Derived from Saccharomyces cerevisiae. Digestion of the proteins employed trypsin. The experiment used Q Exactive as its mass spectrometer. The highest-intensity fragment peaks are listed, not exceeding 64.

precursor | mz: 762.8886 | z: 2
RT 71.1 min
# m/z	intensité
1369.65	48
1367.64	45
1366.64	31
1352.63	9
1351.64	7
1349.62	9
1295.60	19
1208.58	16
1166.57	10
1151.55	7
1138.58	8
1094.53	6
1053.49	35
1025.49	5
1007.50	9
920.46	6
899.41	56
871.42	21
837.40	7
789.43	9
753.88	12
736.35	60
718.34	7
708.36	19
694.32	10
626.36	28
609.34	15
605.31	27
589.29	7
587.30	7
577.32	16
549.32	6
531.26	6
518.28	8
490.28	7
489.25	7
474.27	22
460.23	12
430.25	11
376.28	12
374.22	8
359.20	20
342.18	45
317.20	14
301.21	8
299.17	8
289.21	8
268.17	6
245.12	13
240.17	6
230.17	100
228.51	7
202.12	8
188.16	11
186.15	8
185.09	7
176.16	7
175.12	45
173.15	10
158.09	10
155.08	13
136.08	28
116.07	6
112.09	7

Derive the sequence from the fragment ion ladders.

The uncharged mass of the precursor at m/z 762.8886 (2+) is 1523.763 Da.

The y ladder begins at 19.018 (water plus a proton) and is read from the C-terminus:
y1 175.12: +156.10 = R
y3 359.20: +184.08 = a mass that would fit P + S
y ion 626.36: +267.16 = a gap (residues unknown)
y ion 789.43: +163.07 = Y
y ion 920.46: +131.03 = M
y ion 1007.50: +87.04 = S
y ion 1094.53: +87.03 = S
y ion 1151.55: +57.02 = G
y ion 1208.58: +57.03 = G
Taking the last y ion from MH+ leaves 316.19 = S with the terminal +229.16

Beginning at a proton (1.007), read the b ions from the N-terminus:
b1 317.20: +316.19 = S with the terminal +229.16
b2 374.22: +57.02 = G
b4 518.28: +144.06 = a mass that would fit G + S
b5 605.31: +87.03 = S
b6 736.35: +131.04 = M
b7 899.41: +163.06 = Y
b9 1053.49: +154.08 = a mass that would fit G + P
b10 1166.57: +113.08 = L/I
Delta mass, final b ion to full peptide (MH+ minus water): 340.19 = a gap (residues unknown)

From these steps alone: (tmt)-SGGSSMY(154.08 Da)L(184.08 Da)R. L = Leu or Ile.

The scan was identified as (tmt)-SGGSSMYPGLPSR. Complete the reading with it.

- PG: calculated 154.074, observed 154.08
- PS: calculated 184.085, observed 184.08
Its calculated mass is 1523.761 Da, and the precursor gives 1523.763.

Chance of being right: 99%
Assigned peaks: 230.17 = whole tag, 736.35 = b6, 899.41 = b7, 175.12 = y1, 342.18 = y3-NH3, 1053.49 = b9, 626.36 = y6, 136.08 = imm. Y, 605.31 = b5, 871.42 = a7, 359.20 = y3, 708.36 = a6, 1208.58 = y12, 577.32 = a5, 609.34 = y6-NH3, 317.20 = b1, 245.12 = y2-NH3, 155.08 = internal PG, 753.88 = precursor-H2O(2+), 1166.57 = b10, 158.09 = y1-NH3, 789.43 = y7, 1007.50 = y9, 374.22 = b2, 289.21 = a1, 1138.58 = a10, 518.28 = b4, 718.34 = b6-H2O, 1151.55 = y11, 490.28 = a4, 185.09 = internal PS, 587.30 = b5-H2O, 112.09 = imm. R-NH3, 268.17 = internal PGL, 920.46 = y8, 1094.53 = y10, 1025.49 = a9